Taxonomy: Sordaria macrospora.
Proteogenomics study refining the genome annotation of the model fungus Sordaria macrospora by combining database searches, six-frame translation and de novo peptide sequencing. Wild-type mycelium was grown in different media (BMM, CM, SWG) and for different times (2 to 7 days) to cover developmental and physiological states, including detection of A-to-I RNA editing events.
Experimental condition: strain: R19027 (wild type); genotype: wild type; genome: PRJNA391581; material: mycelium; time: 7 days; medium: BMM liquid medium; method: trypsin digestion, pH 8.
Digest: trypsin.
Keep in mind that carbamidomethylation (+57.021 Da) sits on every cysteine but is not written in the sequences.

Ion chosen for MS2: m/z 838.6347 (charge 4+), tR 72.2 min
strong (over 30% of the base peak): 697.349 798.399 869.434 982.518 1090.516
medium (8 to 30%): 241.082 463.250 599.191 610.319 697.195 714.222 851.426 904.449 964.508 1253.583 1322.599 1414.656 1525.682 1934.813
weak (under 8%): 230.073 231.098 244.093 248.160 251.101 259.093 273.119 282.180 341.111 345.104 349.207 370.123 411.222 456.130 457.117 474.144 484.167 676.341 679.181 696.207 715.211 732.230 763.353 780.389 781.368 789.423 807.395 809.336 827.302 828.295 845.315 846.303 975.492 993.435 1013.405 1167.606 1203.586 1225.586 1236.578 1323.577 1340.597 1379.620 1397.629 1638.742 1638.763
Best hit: EEENDDLPALEQHIDADYSGQLATSFNTTK
Confidence: 90%
Elemental formula: C142H215N37O57
Monoisotopic mass: 3350.5063 Da
Error: +1.0 ppm
Cleavages seen: 14 of 29
Taxon: Sordaria macrospora
Measured neutral mass: 3350.510 Da
Marked peaks:
231.10 a2
241.08 b2-H2O
244.09 internal EN
248.16 y2
251.10 internal YS
259.09 b2
273.12 internal SGQ
282.18 internal LPA
345.10 internal NDD
349.21 y3
370.12 b3-H2O
411.22 internal PALE
463.25 y4
474.14 internal ENDD
484.17 b4-H2O
599.19 b5-H2O
610.32 y5
676.34 internal PALEQH
697.35 y6
714.22 b6-H2O
715.21 b6-NH3
732.23 b6
781.37 y7-NH3
798.40 y7
827.30 b7-H2O
828.30 b7-NH3
845.32 b7
851.43 y8-H2O
869.43 y8
964.51 y9-H2O
982.52 y9
1013.41 b9
1167.61 y11
1934.81 b17